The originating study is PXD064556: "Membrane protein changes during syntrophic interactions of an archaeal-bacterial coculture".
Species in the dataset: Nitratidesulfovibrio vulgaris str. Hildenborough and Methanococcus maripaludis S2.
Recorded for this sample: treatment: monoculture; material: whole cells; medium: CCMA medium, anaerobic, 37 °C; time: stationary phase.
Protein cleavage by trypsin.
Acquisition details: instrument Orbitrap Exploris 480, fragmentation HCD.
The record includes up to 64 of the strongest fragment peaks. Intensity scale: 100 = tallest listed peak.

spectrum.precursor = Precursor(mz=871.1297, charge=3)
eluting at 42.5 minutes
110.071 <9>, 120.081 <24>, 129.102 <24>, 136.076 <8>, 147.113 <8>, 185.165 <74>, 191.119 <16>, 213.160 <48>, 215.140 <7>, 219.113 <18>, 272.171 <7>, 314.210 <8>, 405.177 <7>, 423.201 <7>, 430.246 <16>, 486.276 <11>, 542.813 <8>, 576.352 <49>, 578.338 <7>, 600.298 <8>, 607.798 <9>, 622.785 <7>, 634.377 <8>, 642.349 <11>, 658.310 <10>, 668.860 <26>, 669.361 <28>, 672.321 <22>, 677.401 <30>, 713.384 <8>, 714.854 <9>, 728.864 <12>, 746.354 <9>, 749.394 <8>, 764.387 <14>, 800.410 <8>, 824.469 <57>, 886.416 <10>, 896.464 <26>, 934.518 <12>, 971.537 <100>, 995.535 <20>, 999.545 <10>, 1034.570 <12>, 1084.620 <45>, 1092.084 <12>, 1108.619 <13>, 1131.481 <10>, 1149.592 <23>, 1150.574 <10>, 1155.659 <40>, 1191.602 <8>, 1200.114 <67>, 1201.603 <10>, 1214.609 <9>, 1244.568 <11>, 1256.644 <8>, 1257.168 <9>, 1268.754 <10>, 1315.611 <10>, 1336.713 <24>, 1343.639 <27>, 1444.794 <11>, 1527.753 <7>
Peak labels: y1+ = 147.113; y5+ = 576.352; y6+ = 677.401; y7+ = 824.469; y8+ = 971.537; y8++ = 486.276; y9+ = 1084.620; y9++ = 542.813; y10+ = 1155.659; y10++ = 578.338; y11+ = 1268.754; y17++ = 934.518; y19++ = 1034.570; y20++ = 1092.084; y21++ = 1149.592; y22++ = 1200.114; y22+++ = 800.410; y23++ = 1256.644; b2+ = 213.160; b3+ = 314.210; b9+ = 886.416; b12+ = 1214.609; b12++ = 607.798; b13+ = 1343.639; b13++ = 672.321; b14++ = 728.864; b15+ = 1527.753; b15++ = 764.387; y1-H2O+ = 129.102; y22-NH3++ = 1191.602; a2+ = 185.165; int. LT = 215.140; int. PFGK = 430.246; immonium F = 120.081
Rank 1: VLTDDAEAAKEAEIAIFFTPFGKK (confidence 50%); or VITDDAEAAKEAEIAIFFTPFGKK (confidence 50%)